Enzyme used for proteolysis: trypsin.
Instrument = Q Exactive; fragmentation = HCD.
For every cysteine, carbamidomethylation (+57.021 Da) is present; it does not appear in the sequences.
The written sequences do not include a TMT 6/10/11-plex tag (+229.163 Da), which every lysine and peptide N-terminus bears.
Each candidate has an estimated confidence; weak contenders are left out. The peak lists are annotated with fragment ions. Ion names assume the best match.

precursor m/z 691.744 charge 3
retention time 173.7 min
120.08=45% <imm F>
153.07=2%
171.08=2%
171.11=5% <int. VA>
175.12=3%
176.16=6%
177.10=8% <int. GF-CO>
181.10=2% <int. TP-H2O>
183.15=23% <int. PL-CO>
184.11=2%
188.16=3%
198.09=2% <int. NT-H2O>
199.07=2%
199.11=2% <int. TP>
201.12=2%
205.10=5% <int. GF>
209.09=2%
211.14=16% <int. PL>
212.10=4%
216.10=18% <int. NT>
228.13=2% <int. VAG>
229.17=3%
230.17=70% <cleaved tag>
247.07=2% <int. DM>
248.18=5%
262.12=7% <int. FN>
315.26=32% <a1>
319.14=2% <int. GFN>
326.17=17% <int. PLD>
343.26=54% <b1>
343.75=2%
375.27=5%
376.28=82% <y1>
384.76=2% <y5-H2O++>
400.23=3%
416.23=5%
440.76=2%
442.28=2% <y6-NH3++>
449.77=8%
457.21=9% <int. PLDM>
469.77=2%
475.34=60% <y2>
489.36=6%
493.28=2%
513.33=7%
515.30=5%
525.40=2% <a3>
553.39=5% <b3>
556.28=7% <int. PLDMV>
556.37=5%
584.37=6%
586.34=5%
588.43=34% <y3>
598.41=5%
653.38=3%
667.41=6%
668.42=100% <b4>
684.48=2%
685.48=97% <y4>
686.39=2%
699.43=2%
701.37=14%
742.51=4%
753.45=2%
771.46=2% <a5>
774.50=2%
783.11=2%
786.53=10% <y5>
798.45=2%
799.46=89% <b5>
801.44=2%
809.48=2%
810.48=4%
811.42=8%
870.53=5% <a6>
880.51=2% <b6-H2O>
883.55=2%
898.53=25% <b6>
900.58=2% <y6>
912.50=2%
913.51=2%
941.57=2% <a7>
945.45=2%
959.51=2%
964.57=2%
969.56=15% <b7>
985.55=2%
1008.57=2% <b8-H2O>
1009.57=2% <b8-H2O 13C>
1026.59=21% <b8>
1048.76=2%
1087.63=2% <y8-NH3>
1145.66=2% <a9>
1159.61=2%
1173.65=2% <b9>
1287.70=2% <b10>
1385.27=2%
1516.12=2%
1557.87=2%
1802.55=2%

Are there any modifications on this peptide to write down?
None to report.

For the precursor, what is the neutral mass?
That works out to 2072.210 Da: (m/z − 1.00728) × 3.

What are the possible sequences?
IPLDMVAGFNTPLVK
Confidence: 0.99

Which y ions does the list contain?
y1, y2, y3, y4, y5 and y6.

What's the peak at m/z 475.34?
Assignment for m/z 475.34: y2, i.e. the last 2 residues (VK), charge 1+.

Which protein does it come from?
BPI fold-containing family B member 1 (BPIFB1, Q8TDL5), residues 112 to 126.